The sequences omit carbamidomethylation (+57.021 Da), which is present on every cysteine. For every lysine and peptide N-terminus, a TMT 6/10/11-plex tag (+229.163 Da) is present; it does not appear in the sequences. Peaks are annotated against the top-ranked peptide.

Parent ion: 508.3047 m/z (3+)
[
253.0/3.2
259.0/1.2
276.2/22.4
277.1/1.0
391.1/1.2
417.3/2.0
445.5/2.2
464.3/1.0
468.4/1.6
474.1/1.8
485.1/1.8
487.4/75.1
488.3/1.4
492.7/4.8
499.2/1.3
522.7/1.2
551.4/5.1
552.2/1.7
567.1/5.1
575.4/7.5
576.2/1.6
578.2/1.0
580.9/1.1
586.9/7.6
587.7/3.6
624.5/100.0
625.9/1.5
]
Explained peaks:
276.2	y2
417.3	b3++
567.1	b6++
624.5	b7++
Candidate peptides:
- KFVIADDTR, good
Modified residues: only the fixed ones
Precursor error: +0.1 ppm
Backbone bonds with an ion: 3 of 8
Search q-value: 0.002
Organism: Mus musculus
Measured neutral mass: 1521.892 Da

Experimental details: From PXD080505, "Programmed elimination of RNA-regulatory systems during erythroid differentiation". Organisms in this study: Homo sapiens and Mus musculus. Sorted reticulocytes lysed in urea, reduced/alkylated, chloroform-methanol precipitated, Trypsin/LysC digested, TMT labeled, pooled, basic pH reversed-phase fractionated (12 fractions), nanoLC on Accucore C18, Orbitrap Lumos/Ascend with FAIMS in SPS-MS3 mode. Recorded for this sample: material: sorted blood reticulocytes; method: TMT multiplexed, SPS-MS3 with FAIMS; fraction: BPRP fraction 02. Protease used: trypsin. Fragmentation = CID. Fragment masses are of low resolution, good to about 0.5 m/z.